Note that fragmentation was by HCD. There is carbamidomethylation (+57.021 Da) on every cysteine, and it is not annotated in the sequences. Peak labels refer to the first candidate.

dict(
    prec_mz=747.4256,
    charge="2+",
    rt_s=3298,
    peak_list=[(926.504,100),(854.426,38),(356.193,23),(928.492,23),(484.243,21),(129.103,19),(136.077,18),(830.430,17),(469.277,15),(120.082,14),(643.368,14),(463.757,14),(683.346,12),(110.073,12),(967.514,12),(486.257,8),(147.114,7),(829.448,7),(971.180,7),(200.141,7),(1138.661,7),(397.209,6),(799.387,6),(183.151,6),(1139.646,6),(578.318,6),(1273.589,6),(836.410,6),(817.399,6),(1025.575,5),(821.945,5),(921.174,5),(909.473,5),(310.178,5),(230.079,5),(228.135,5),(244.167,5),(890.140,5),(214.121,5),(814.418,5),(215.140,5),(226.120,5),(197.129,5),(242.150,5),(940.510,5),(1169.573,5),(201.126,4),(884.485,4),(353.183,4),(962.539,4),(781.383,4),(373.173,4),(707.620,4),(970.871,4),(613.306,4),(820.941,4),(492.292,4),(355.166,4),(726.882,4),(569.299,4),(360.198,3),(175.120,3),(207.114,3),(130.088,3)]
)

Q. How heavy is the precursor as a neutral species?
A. 1492.837 Da. Working: subtract the proton mass 1.00728 from the m/z, then multiply by 2.

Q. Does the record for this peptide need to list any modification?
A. No, nothing to report.

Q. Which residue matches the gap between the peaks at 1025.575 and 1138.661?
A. Delta = 113.086; match: leucine or isoleucine (L/I) (residue mass 113.084).

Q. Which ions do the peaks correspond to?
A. 129.103 is y1-H2O+ | 130.088 is y1-NH3+ | 147.114 is y1+ | 200.141 is a2+ | 228.135 is b2+ | 244.167 is y2+ | 356.193 is b3+ | 463.757 is y7++ | 469.277 is b4+ | 643.368 is y5+ | 683.346 is int. PWGWR | 829.448 is y6+ | 909.473 is y7-NH3+ | 926.504 is y7+ | 1025.575 is y8+ | 1138.661 is y9+

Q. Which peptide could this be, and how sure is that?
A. {"NLQLVPWGWRPK": "confident"}

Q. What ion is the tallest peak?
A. m/z 926.504, ion y7+, the last 7 residues (PWGWRPK), charge 1+.

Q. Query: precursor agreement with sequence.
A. Taking 747.4224 as the calculated m/z, the error equals +4.2 ppm.

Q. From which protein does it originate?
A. Zinc finger MYND domain-containing protein 19 (ZMYND19, Q96E35), residues 100 to 111.